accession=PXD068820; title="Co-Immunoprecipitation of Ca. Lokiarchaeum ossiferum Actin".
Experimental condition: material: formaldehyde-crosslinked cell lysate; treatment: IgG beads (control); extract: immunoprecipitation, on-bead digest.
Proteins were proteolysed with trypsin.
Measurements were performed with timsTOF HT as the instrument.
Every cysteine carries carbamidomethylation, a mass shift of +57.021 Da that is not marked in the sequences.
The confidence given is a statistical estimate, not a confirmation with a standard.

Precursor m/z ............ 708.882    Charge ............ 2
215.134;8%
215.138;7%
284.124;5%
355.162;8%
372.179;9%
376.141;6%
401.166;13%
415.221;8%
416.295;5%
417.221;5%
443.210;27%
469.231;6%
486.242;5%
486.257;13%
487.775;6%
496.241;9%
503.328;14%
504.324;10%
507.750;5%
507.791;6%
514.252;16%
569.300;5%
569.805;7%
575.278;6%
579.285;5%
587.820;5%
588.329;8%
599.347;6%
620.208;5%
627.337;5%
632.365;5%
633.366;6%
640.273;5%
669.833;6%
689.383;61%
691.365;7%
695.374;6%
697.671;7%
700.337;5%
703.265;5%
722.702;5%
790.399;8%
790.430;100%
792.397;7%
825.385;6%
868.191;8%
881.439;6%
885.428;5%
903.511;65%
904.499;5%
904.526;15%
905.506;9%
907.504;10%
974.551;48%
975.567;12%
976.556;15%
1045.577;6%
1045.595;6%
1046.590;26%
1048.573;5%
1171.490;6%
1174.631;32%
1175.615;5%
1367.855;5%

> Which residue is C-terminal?
K = lysine.

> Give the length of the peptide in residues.
14 residues in total.

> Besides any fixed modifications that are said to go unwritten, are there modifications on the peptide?
No, none to report.

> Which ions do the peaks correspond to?
y4 = 416.295, y5 +S = 503.328, y6 +E = 632.365, y7 +G = 689.383, y8 +T = 790.430, y9 +L = 903.511, y10 +A = 974.551, y10^2 = 487.775, y11 +A = 1045.595, y12 +E = 1174.631, y12^2 = 587.820, b3 +IEE = 372.179, b4 +A = 443.210, b5 +A = 514.252, b6 +L = 627.337, b5-H2O = 496.241, a2 = 215.138, a4 = 415.221, a5 = 486.257, int(EEAA) = 401.166

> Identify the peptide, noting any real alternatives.
IEEAALTGESVAVK, probability 99%

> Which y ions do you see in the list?
y4, y5, y6, y7, y8, y9, y10, y11 and y12.

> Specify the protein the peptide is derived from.
Potassium-transporting ATPase ATP-binding subunit (NEF87_001576, A0ABY6HPD0), residues 182 to 195.

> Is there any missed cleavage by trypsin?
No, none.

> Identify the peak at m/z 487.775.
The peak at m/z 487.775 belongs to y10^2, i.e. the last 10 residues (ALTGESVAVK), charge 2+.